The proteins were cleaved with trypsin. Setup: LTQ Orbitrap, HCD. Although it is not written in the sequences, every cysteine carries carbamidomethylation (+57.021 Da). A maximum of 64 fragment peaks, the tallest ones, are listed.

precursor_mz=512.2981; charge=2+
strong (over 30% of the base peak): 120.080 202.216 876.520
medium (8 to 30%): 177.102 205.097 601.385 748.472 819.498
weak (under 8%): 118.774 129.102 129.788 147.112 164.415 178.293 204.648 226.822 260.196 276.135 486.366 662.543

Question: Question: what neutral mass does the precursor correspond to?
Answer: A neutral mass of 1022.582 Da follows from (m/z − 1.00728) × 2.

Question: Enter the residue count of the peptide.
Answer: Number of residues: 9.

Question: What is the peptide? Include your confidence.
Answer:
1. FGAFDLLLK [0.99]

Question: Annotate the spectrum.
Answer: immonium F = 120.080, y1-H2O = 129.102, y1 = 147.112, a2 = 177.102, b2 = 205.097, y2 = 260.196, b3 = 276.135, y4 = 486.366, y5 = 601.385, y6 = 748.472, y7 = 819.498, y8 = 876.520

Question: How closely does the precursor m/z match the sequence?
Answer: Taking 512.2973 as the calculated m/z, the error equals +1.5 ppm.

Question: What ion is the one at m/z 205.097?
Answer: m/z 205.097 corresponds to b2, i.e. the first 2 residues (FG), charge 1+.